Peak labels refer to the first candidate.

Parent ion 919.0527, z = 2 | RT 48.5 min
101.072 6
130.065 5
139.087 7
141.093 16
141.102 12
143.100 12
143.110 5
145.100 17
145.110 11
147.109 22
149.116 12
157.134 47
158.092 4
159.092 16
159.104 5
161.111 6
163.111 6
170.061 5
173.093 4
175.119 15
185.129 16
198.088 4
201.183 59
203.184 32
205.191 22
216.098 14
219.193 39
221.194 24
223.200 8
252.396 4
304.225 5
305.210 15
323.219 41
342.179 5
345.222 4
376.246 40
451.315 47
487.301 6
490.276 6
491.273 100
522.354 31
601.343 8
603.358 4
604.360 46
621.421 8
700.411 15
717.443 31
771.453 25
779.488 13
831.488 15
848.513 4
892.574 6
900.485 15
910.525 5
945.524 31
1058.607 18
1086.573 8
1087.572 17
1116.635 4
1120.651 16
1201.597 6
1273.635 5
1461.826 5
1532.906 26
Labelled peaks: [(451.32, "y1 +K(+304.21)"), (522.35, "y2 +A"), (621.42, "y3 +V"), (779.49, "y5 +GT"), (892.57, "y6 +L"), (1120.65, "y8 +NN"), (1461.83, "y11 +DLI"), (376.25, "b1 +(+304.21)-A"), (491.27, "b2 +D"), (604.36, "b3 +L"), (717.44, "b4 +I"), (831.49, "b5 +N"), (945.52, "b6 +N"), (1058.61, "b7 +L"), (910.53, "precursor-NH3++"), (305.21, "whole tag")]
Proposed peptide: (+304.21)-ADLINNLGTVAK(+304.21) - 0.99
Calculated monoisotopic mass: 1836.0930 Da
Mass error: -1.2 ppm
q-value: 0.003
Observed mass: 1836.091 Da
Order not fixed by the main ion series: G8-T9

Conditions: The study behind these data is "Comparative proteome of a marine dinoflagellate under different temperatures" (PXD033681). Taxonomy: Prorocentrum donghaiense. Recorded for this sample: material: cells; medium: K medium in filtered seawater (30 psu); itraq mix: 19, 22, 25 and 28 °C, two biological replicates each. Cleavage enzyme: trypsin. Precursors were fragmented using HCD; instrument: Q Exactive.